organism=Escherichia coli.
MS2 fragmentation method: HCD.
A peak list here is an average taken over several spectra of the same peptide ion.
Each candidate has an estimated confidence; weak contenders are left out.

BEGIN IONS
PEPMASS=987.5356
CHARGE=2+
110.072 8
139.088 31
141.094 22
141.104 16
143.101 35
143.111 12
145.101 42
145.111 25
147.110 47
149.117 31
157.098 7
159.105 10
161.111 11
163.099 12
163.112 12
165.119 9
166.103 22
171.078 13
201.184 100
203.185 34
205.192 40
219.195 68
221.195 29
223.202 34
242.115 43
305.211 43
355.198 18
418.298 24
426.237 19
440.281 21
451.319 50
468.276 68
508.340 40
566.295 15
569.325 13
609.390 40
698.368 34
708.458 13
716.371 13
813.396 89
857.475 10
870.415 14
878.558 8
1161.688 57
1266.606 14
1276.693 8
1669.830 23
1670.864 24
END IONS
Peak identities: y(1) +K[iTRAQ8plex] 451.319; y(2) +G 508.340; y(3) +T 609.390; y(4) +V 708.458; y(6) +GL 878.558; y(9) +GPE 1161.688; y(10) +N[Deamidated] 1276.693; b(1) +[iTRAQ8plex]-Y 468.276; b(2) +T 569.325; b(3) +E 698.368; b(4) +N[Deamidated] 813.396; b(5) +G 870.415; b(9) 1266.606; a(1) 440.281; intact tag 305.211
Leading candidate: [iTRAQ8plex]-YTEN[Deamidated]GPEGLVTGK[iTRAQ8plex]
P(correct): 99%
Formula: C73[13C]14H140N20[15N]2O29; Calculated monoisotopic mass: 1973.0567 Da; Cleavages seen: 10 of 12; Source protein: FMN-dependent NADH:quinone oxidoreductase (azoR, P41407); Species: Escherichia coli; Order taken from the database: P6-E7, G8-L9